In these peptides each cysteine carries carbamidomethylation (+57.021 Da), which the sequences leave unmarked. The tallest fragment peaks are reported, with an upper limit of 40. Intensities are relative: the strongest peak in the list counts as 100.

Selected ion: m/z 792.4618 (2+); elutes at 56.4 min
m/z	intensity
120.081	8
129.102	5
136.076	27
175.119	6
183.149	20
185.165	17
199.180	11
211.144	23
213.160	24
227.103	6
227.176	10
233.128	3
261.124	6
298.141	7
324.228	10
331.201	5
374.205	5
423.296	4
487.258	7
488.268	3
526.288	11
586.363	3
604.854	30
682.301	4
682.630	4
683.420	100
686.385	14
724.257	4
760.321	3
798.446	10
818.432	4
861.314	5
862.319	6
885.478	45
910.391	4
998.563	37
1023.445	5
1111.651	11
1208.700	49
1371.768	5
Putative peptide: VLYPLLSDPALNLR - high
Mods: none | Monoisotopic mass: 1582.9083 Da | Error: +0.5 ppm | Share of listed intensity explained: 85% | Cleavages seen: 9 of 13 | Order not shown by the fragments: V1-L2, A10-L13
Peak annotations: {"136.076": "Imm-Y", "175.119": "y(1)", "183.149": "int. PL-CO", "185.165": "a(2)", "199.180": "int. LL-CO", "211.144": "int. PL", "213.160": "b(2)", "227.176": "int. LL", "233.128": "int. YP-CO", "261.124": "int. YP", "324.228": "int. PLL", "374.205": "int. LYP", "526.288": "int. PLLSD", "586.363": "b(5)", "604.854": "y(11)++", "683.420": "y(6)", "686.385": "y(12)++", "798.446": "y(7)", "885.478": "y(8)", "998.563": "b(9)", "1111.651": "y(10)", "1208.700": "y(11)", "1371.768": "y(12)"}

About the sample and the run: This one is from Homo sapiens. The fragmentation method was HCD.